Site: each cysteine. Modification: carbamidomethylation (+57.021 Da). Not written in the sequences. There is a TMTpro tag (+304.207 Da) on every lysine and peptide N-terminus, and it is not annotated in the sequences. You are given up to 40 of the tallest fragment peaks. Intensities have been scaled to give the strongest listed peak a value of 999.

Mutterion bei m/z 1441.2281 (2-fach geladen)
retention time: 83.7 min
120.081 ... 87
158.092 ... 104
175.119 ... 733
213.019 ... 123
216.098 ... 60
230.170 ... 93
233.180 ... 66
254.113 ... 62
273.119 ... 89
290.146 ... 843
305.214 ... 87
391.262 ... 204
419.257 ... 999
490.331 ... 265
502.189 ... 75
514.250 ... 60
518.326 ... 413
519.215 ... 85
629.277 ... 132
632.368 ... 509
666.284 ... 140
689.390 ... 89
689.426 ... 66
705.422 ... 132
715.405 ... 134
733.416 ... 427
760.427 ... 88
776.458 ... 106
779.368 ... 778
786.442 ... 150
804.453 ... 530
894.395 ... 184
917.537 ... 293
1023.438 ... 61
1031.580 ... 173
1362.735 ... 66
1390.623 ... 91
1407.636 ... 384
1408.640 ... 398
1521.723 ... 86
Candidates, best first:
  NVNTALNTTQIPSSIEDIFNDDR (almost certain)
PTMs: only the fixed ones
Mass error: -0.3 ppm
Share of listed intensity explained: 92%
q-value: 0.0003
Precursor neutral mass: 2880.442 Da
Stretches of unproven order: T8-I11, P12-I15, N20-D21
Fragment assignments: 120.081 immonium F, 158.092 y1-NH3, 175.119 y1, 216.098 internal NT, 273.119 y2-NH3, 290.146 y2, 305.214 whole tag, 391.262 a1, 419.257 b1, 490.331 a2, 502.189 y4-NH3, 514.250 internal PSSIE, 518.326 b2, 519.215 y4, 629.277 internal PSSIED, 632.368 b3, 666.284 y5, 705.422 a4, 715.405 b4-H2O, 733.416 b4, 776.458 a5, 779.368 y6, 786.442 b5-H2O, 804.453 b5, 894.395 y7, 917.537 b6, 1023.438 y8, 1031.580 b7, 1390.623 y12-NH3, 1407.636 y12, 1408.640 y12 isotope

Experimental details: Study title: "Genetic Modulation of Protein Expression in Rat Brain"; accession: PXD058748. Derived from Rattus norvegicus. Sample conditions: material: whole brain. Enzyme used for proteolysis: trypsin. The spectra come from Orbitrap Fusion, and fragmentation was by HCD.